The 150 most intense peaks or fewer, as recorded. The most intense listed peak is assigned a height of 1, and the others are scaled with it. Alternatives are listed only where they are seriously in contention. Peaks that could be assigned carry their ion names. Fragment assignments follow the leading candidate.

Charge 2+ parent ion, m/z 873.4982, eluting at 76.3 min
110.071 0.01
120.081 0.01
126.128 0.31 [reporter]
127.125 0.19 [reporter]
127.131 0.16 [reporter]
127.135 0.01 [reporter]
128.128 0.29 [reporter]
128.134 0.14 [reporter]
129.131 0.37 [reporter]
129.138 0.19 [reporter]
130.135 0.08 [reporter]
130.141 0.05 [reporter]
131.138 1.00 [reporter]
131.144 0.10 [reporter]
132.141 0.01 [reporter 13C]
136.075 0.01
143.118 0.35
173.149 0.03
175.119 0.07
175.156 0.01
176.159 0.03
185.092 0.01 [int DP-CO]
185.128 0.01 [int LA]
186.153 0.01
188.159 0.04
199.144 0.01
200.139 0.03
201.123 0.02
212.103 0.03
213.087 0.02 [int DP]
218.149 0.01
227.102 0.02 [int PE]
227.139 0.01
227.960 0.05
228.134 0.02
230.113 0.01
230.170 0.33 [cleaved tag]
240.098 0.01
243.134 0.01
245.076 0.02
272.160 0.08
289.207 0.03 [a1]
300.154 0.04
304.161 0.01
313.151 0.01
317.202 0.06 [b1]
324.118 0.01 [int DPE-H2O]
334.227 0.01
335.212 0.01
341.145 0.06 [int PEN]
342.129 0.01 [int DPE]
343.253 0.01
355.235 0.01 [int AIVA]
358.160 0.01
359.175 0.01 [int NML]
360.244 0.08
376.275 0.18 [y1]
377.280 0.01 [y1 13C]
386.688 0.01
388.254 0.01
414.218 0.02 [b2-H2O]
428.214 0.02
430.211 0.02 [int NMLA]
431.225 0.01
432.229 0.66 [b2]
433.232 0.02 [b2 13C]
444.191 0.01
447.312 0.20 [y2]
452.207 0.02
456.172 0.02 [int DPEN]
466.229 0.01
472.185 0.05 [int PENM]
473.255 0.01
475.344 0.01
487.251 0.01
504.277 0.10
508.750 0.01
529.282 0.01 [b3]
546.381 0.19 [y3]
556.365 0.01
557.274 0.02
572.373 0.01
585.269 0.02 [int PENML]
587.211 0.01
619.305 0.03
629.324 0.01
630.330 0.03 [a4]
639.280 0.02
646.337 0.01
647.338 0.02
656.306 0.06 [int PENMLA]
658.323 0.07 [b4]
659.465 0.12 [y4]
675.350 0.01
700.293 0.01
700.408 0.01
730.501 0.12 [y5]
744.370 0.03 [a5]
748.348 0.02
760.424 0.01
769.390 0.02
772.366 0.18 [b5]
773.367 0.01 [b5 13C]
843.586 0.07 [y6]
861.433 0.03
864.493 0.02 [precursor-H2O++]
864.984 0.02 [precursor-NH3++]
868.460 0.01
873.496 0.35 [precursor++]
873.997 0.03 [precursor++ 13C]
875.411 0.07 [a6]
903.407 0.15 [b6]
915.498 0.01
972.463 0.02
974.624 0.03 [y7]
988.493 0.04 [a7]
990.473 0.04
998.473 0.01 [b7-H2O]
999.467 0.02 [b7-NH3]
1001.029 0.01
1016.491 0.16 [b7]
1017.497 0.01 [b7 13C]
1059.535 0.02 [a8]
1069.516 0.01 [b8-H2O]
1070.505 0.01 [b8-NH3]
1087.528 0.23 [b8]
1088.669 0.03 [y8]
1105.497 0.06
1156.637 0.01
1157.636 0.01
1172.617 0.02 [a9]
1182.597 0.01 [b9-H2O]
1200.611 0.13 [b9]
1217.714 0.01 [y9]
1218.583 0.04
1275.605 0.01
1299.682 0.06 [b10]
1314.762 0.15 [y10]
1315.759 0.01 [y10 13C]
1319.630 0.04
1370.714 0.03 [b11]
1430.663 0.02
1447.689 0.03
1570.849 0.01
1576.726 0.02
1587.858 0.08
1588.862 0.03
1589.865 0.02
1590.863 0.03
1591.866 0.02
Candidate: [TMT6plex]-SDPENMLAIVAK[TMT6plex]
How sure: 0.99
Modifications: a TMT 6/10/11-plex tag on the N-terminus and a TMT 6/10/11-plex tag on K12 | Elemental formula: C71[13C]8H134N16[15N]2O23S | Calculated mass: 1744.9799 Da | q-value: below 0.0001 | Protein match: Myosin heavy chain 95F (jar, Q01989) | Location: 767-778 | Protein's organism: Drosophila melanogaster | Observed mass: 1744.982 Da

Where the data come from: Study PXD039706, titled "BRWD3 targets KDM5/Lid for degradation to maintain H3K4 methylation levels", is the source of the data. Source species: Drosophila melanogaster. Sample conditions: material: embryos; time: 18-24 h after egg laying; extract: anti-HA immunoprecipitation; mixed conditions: BRWD3-HA IP and Oregon-R control IP, 3 replicates each. Proteolytic enzyme: trypsin. Mass spectrometer: Orbitrap Fusion. Fragmentation method: HCD.